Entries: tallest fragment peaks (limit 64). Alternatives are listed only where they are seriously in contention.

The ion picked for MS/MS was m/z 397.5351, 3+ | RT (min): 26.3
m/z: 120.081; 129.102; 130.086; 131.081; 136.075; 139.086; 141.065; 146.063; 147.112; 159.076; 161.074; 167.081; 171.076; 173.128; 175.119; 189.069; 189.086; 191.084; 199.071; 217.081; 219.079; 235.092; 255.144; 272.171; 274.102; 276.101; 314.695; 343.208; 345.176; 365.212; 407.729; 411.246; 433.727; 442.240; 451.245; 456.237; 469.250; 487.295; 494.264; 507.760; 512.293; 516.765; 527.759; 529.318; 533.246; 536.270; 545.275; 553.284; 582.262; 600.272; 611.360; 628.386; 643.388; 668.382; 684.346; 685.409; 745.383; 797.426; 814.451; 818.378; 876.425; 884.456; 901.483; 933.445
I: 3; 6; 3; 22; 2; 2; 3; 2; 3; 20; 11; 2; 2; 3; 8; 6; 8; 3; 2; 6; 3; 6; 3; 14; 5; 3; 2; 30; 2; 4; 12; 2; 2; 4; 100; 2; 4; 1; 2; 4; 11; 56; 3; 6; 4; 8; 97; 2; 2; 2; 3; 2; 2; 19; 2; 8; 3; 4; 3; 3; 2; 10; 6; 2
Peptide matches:
1. TGMSEGVTRPR [99%]
Modified residues: none
Formula: C47H83N17O17S
Monoisotopic mass: 1189.5874 Da
Error: -3.3 ppm
Explained intensity: 87%
Backbone bonds with an ion: 9 of 10
Observed mass: 1189.583 Da
Order not fixed by the main ion series: T8-R9
Identified fragments:
175.12 y1
272.17 y2
529.32 y4
628.39 y5
314.70 y5++
685.41 y6
343.21 y6++
814.45 y7
407.73 y7++
901.48 y8
451.25 y8++
516.77 y9++
545.28 y10++
159.08 b2
255.14 y2-NH3
411.25 y3-NH3
512.29 y4-NH3
611.36 y5-NH3
668.38 y6-NH3
797.43 y7-NH3
884.46 y8-NH3
442.24 y8-H2O++
507.76 y9-H2O++
536.27 y10-H2O++
141.07 b2-H2O
131.08 a2
161.07 int. GM-CO
189.07 int. GM
189.09 int. SE-CO
191.08 int. MS-CO
199.07 int. SE-H2O
217.08 int. SE
219.08 int. MS
274.10 int. SEG
276.10 int. GMS

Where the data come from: In terms of species, the sample is from Marchantia polymorpha. The protease here was trypsin. Measured on Orbitrap Exploris 480 (HCD).